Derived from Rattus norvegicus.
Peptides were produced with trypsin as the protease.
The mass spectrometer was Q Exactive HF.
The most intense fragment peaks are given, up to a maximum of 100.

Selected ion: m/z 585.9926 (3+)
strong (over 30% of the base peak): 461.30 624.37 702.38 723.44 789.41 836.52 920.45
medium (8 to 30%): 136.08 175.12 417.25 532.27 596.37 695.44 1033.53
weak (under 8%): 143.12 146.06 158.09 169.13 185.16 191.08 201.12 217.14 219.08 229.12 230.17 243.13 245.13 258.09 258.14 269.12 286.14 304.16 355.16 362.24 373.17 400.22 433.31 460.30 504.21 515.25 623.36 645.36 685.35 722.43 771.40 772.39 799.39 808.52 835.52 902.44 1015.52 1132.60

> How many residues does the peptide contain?
The peptide is 13 residues long.

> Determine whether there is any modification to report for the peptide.
Yes. To report: a TMTpro tag on the N-terminus.

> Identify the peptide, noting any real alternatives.
[TMTpro]-GVYVLMSGLDLER
Estimated confidence: very strong, 99%
Other candidates: n/a

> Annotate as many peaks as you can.
136.08 is Imm-Y | 158.09 is y1-17 | 175.12 is y1 | 191.08 is int MS-28 | 201.12 is int LD-28 | 217.14 is int LM-28 | 219.08 is int MS | 229.12 is int LD | 243.13 is int LE | 245.13 is int LM | 258.14 is int SGL | 304.16 is y2 | 362.24 is b1 | 373.17 is int SGLD | 400.22 is y3-17 | 417.25 is y3 | 433.31 is a2 | 461.30 is b2 | 515.25 is y4-17 | 532.27 is y4 | 596.37 is a3 | 624.37 is b3 | 645.36 is y5 | 685.35 is y6-17 | 695.44 is a4 | 702.38 is y6 | 723.44 is b4 | 771.40 is y7-18 | 772.39 is y7-17 | 789.41 is y7 | 808.52 is a5 | 836.52 is b5 | 902.44 is y8-18 | 920.45 is y8 | 1015.52 is y9-18 | 1033.53 is y9 | 1132.60 is y10

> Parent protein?
Isovaleryl-CoA dehydrogenase, mitochondrial (Ivd, P12007), residues 273 to 285.

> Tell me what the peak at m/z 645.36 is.
It is y5 at m/z 645.36: the last 5 residues (LDLER), charge 1+.

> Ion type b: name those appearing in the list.
b1, b2, b3, b4 and b5.

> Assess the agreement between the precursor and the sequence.
The calculated m/z is 585.9927, so the error is -0.1 ppm.